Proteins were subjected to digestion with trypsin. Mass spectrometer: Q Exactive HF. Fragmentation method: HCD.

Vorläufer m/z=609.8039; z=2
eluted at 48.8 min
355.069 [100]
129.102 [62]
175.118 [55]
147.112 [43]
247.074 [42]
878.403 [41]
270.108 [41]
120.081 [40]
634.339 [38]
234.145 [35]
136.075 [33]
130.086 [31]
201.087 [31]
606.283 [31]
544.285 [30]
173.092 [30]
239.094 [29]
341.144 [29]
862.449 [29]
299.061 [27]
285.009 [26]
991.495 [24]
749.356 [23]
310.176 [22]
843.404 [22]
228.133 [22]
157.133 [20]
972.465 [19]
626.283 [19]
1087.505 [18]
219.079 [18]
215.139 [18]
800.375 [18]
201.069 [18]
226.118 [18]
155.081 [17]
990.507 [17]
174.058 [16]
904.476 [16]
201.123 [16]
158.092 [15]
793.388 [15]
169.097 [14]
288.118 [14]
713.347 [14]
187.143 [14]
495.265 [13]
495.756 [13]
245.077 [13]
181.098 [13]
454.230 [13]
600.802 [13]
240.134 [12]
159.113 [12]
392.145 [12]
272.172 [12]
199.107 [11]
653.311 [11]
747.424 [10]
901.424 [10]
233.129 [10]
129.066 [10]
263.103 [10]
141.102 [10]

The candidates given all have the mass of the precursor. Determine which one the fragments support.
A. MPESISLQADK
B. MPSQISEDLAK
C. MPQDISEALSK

C = MPQDISEALSK. Counting the matched b and y ions gives 4 for A, 4 for B and 8 for C.

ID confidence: high
Explained peaks:
mz,ion
129.102,y1-H2O
130.086,y1-NH3
147.112,y1
234.145,y2
495.756,y9++
544.285,y10++
600.802,prec-H2O++
634.339,y6
747.424,y7
862.449,y8
990.507,y9